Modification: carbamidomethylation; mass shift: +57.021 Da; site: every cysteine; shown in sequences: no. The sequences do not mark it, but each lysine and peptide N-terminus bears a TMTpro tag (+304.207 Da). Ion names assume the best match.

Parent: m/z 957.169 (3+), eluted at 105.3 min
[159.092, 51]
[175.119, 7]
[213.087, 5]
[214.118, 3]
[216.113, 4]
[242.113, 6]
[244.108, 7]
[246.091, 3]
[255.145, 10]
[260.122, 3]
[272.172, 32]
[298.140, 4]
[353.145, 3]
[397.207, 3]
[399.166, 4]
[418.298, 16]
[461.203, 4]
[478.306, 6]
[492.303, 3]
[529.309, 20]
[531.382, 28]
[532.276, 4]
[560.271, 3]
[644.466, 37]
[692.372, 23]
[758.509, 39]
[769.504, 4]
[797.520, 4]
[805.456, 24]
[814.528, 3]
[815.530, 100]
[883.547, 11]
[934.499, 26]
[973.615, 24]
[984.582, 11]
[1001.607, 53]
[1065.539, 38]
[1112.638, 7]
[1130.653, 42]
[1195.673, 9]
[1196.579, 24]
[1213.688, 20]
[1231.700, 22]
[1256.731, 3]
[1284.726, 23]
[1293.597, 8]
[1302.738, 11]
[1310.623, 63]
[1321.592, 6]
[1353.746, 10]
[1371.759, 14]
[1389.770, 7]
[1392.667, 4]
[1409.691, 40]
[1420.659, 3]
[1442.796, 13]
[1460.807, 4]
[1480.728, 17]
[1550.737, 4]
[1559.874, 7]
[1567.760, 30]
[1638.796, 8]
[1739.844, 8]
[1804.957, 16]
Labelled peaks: 159.092 Imm-W | 175.119 y1 | 214.118 VN internal | 216.113 GW-CO internal | 242.113 TAS-H2O internal | 244.108 GW internal | 246.091 NM internal | 255.145 y2-NH3 | 260.122 TAS internal | 272.172 y2 | 418.298 b1 | 529.309 y5 | 531.382 b2 | 644.466 b3 | 692.372 y6 | 758.509 b4 | 797.520 b5-H2O | 805.456 y7 | 815.530 b5 | 934.499 y8 | 973.615 a6 | 984.582 b6-NH3 | 1001.607 b6 | 1065.539 y9 | 1112.638 b7-H2O | 1130.653 b7 | 1196.579 y10 | 1213.688 b8-H2O | 1231.700 b8 | 1284.726 b9-H2O | 1293.597 y11-NH3 | 1302.738 b9 | 1310.623 y11 | 1371.759 b10-H2O | 1389.770 b10 | 1392.667 y12-NH3 | 1409.691 y12 | 1442.796 b11-H2O | 1460.807 b11 | 1480.728 y13 | 1550.737 y14-NH3 | 1559.874 b12 | 1567.760 y14 | 1638.796 y15 | 1739.844 y16 | 1804.957 b14
Candidate peptides:
  LLLNGWETASAVNMMELYSGLPR | 99%
Monoisotopic mass: 2868.4839 Da; Cleavages seen: 20 of 22; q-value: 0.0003; Organism: Rattus norvegicus; Neutral mass: 2868.485 Da; Residues whose order the peaks leave open: S19-L21

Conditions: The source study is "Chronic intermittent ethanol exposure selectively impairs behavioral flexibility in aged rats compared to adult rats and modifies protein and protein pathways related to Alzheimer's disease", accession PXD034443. The sample originates from Rattus norvegicus. Sample details: material: hippocampus; time: aged (70 weeks old at start); tmt mix: ethanol gavage and water gavage rats; fraction: 18. Proteolytic enzyme: trypsin. Spectrometer: Q Exactive HF.